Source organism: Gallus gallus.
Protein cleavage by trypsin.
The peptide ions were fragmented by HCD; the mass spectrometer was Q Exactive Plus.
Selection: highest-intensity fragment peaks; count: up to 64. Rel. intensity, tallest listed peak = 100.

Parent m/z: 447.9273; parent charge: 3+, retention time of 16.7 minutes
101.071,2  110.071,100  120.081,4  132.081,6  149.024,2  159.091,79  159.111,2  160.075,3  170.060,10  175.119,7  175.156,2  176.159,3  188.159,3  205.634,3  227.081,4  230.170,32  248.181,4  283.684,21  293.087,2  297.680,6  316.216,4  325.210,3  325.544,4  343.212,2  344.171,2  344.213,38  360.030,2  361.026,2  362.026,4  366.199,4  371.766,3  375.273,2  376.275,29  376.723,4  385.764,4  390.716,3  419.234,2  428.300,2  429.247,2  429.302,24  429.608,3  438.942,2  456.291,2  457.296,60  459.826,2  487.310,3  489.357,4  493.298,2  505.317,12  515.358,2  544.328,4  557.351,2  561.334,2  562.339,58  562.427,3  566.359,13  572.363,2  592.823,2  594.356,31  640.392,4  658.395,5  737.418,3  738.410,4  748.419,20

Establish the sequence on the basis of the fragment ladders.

Precursor (3+) at m/z 447.9273: neutral mass 1340.760 Da.

Starting from water plus a proton (19.018), the y series reads from the C-terminus:
y1 376.275: +357.257 = K(+229.16)
y2 505.317: +129.042 = E
y3 562.339: +57.022 = G
y4 748.419: +186.080 = W
Intact peptide (MH+) less the final y ion: 593.35 = a gap, left open

Stepping through the b ions from the N-terminus, beginning from a proton (1.007):
b1 344.213: +343.206 = N with the terminal +229.16
b2 457.296: +113.083 = L/I
b3 594.356: +137.060 = H

The peptide assignment is [TMT6plex]-NLHWGEK[TMT6plex], for which the calculated mass is 1340.761 Da. These steps cannot tell L from I.

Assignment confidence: 0.99
Peak assignments: Imm-H (110.071) | Imm-W (159.091) | whole tag (230.170) | b3^2+ (297.680) | a1 (316.216) | b1 (344.213) | y4-NH3^2+ (366.199) | y1 (376.275) | b4^2+ (390.716) | b5^2+ (419.234) | a2 (429.302) | b2 (457.296) | y2-H2O (487.310) | y2 (505.317) | y3-H2O (544.328) | y3 (562.339) | a3 (566.359) | b3 (594.356) | y4 (748.419)